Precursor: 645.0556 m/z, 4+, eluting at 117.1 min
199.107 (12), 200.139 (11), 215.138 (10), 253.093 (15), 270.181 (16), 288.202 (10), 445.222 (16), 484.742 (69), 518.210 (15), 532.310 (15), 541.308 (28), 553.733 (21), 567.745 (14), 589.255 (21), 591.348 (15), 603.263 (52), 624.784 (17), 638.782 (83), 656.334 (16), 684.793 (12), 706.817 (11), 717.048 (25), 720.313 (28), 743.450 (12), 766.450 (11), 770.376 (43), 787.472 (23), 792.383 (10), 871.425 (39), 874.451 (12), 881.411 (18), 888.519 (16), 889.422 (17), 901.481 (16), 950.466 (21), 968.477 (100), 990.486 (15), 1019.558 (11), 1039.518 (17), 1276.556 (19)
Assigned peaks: y(5) at 541.308 | y(6) +D at 656.334 | y(7) +N at 770.376 | y(8) +T at 871.425 | y(9) +P at 968.477 | y(9)++ at 484.742 | y(10) +A at 1039.518 | b(2) +DH at 253.093 | b(9)++ at 518.210 | b(10)++ +V at 567.745 | b(11)++ +A at 603.263 | b(12) +A at 1276.556 | b(12)++ at 638.782 | b(13)++ +Y at 720.313 | y(9)-H2O at 950.466 | internal PT at 199.107
Putative IDs:
* DHYKDFGGDVAAYVAPTNDLN(-nh3)GVR | favoured
Observed mass: 2576.193 Da

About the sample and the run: Species in the dataset: Homo sapiens and Mus musculus. Digestion protease: trypsin. Acquired on Q Exactive.